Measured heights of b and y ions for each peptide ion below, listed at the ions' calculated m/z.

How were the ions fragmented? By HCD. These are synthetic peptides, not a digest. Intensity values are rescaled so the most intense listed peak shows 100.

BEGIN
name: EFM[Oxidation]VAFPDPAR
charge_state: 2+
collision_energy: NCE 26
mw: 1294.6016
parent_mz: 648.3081
Mass;Abund [%];assignment
175.119;2.0;y1
277.118;4.0;b2
343.209;37.0;y3
424.154;25.0;b3
458.236;4.0;y4
510.253;14.0;y9^2
523.222;11.0;b4
555.289;100.0;y5
583.787;2.0;y10^2
594.259;16.0;b5
702.357;86.0;y6
741.328;10.0;b6
773.394;80.0;y7
872.462;36.0;y8
1019.498;8.0;y9
END

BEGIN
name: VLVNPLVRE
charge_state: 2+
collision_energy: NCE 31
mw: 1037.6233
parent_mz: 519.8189
Mass;Abund [%];assignment
148.060;7.0;y1
213.160;88.0;b2
304.162;6.0;y2
307.187;23.0;y5^2
312.228;14.0;b3
364.208;8.0;y6^2
403.230;5.0;y3
413.743;3.0;y7^2
470.285;2.0;y8^2
516.314;5.0;y4
613.367;100.0;y5
727.410;79.0;y6
826.478;85.0;y7
939.562;8.0;y8
END

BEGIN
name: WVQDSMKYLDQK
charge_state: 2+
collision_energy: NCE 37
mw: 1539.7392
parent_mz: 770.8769
Mass;Abund [%];assignment
147.113;76.2;y1
275.171;90.5;y2
286.155;76.2;b2
390.198;57.1;y3
414.214;14.3;b3
503.282;59.5;y4
666.346;100.0;y5
747.313;9.5;b6
794.441;42.8;y6
875.408;9.5;b7
925.481;21.4;y7
1012.513;33.3;y8
1127.540;50.0;y9
1255.599;28.6;y10
1266.582;9.5;b10
END

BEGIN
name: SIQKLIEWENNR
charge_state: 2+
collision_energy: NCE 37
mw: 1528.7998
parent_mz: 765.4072
Mass;Abund [%];assignment
175.119;16.0;y1
201.123;27.0;b2
289.162;6.0;y2
329.182;20.0;b3
403.205;26.0;y3
457.277;4.0;b4
532.247;16.0;y4
570.361;25.0;b5
601.320;7.0;y9^2
683.445;3.0;b6
718.327;63.0;y5
847.369;68.0;y6
960.453;100.0;y7
1073.537;91.0;y8
1201.632;36.0;y9
1329.691;13.0;y10
END

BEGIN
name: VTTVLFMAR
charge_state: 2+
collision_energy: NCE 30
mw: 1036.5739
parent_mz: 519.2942
Mass;Abund [%];assignment
175.119;6.0;y1
201.123;34.0;b2
246.156;4.0;y2
302.171;7.0;b3
319.178;2.0;y5^2
377.197;14.0;y3
401.239;3.0;b4
524.265;57.0;y4
637.349;100.0;y5
736.417;40.0;y6
837.465;93.0;y7
938.513;22.0;y8
END

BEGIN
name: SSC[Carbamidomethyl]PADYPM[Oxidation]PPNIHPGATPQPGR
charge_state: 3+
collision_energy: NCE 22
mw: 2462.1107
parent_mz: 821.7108
Mass;Abund [%];assignment
335.102;12.0;b3
503.192;3.0;b5
618.219;8.0;b6
671.355;2.0;y13^2
719.881;28.0;y14^2
781.282;17.0;b7
792.334;2.0;b14^2
793.399;4.0;y15^2
841.925;93.0;y16^2
880.464;4.0;y9
923.457;34.0;y17^2
980.970;19.0;y18^2
1016.489;7.0;y19^2
1017.522;1.0;y10
1025.370;5.0;b9
1065.015;100.0;y20^2
1145.031;2.0;y21^2
END

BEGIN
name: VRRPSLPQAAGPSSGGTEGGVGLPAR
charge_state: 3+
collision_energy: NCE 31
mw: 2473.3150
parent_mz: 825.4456
Mass;Abund [%];assignment
175.119;100.0;y1
256.177;8.0;b2
298.685;11.0;b5^2
343.209;62.0;y3
355.227;15.0;b6^2
403.753;17.0;b7^2
412.278;32.0;b3
467.783;24.0;b8^2
503.301;32.0;b9^2
513.314;35.0;y5
538.820;46.0;b10^2
567.331;48.0;b11^2
612.383;7.0;y6
659.373;14.0;b13^2
669.404;15.0;y7
671.341;49.0;y15^2
699.852;21.0;y16^2
702.889;8.0;b14^2
709.447;8.0;b6
726.426;73.0;y8
731.400;11.0;b15^2
735.371;7.0;y17^2
810.434;14.0;b17^2
855.468;28.0;y9
874.956;45.0;b18^2
883.445;24.0;y20^2
931.977;26.0;b20^2
956.516;21.0;y10
981.511;9.0;b21^2
1010.022;57.0;b22^2
1013.537;33.0;y11
1032.029;10.0;y23^2
1066.564;52.0;b23^2
1070.559;54.0;y12
1076.632;6.0;b10
1110.080;15.0;y24^2
1115.090;7.0;b24^2
1133.654;10.0;b11
1150.609;38.0;b25^2
1157.591;37.0;y13
1244.623;23.0;y14
1341.676;34.0;y15
1398.697;56.0;y16
1469.734;20.0;y17
1540.771;13.0;y18
1765.883;7.0;y20
END

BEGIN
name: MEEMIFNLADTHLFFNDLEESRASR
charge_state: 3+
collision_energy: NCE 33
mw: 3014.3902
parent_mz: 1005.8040
Mass;Abund [%];assignment
175.119;11.0;y1
261.090;61.0;b2
333.188;6.0;y3
390.133;100.0;b3
474.249;12.0;y8^2
521.173;20.0;b4
576.321;14.0;y5
662.318;4.0;y11^2
705.364;6.0;y6
735.852;9.0;y12^2
792.394;8.0;y13^2
860.924;13.0;y14^2
911.448;78.0;y15^2
947.490;24.0;y8
968.961;18.0;y16^2
1004.480;36.0;y17^2
1061.022;18.0;y18^2
1118.043;27.0;y19^2
1191.577;63.0;y20^2
1248.119;17.0;y21^2
1313.640;7.0;y22^2
1378.161;4.0;y23^2
1470.697;4.0;y12
END

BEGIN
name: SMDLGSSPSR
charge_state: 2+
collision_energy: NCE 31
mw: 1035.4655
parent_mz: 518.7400
Mass;Abund [%];assignment
175.119;6.0;y1
219.080;21.0;b2
334.107;59.0;b3
359.204;6.0;y3
446.236;13.0;y4
533.268;18.0;y5
590.289;100.0;y6
703.373;39.0;y7
818.400;77.0;y8
END

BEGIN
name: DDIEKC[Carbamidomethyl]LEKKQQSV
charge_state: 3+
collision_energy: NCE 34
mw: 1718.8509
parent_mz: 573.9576
Mass;Abund [%];assignment
118.086;45.0;y1
205.118;73.0;y2
231.061;100.0;b2
333.177;9.0;y3
344.145;27.0;b3
359.216;8.0;y6^2
381.160;3.0;b6^2
461.235;6.0;y4
473.188;10.0;b4
480.280;3.0;y8^2
560.295;17.0;y9^2
589.330;17.0;y5
601.283;2.0;b5
624.342;30.0;y10^2
630.319;14.0;b10^2
688.864;43.0;y11^2
694.348;9.0;b11^2
717.425;14.0;y6
745.406;20.0;y12^2
758.377;7.0;b12^2
761.313;11.0;b6
801.893;3.0;b13^2
802.919;6.0;y13^2
846.468;7.0;y7
874.398;3.0;b7
959.552;4.0;y8
1003.440;3.0;b8
1119.583;3.0;y9
END

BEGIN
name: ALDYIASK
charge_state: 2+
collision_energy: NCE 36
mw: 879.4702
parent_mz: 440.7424
Mass;Abund [%];assignment
147.113;31.0;y1
185.128;39.0;b2
234.145;74.0;y2
300.155;14.0;b3
305.182;100.0;y3
418.266;30.0;y4
463.219;14.0;b4
581.329;22.0;y5
696.356;39.0;y6
809.440;3.0;y7
END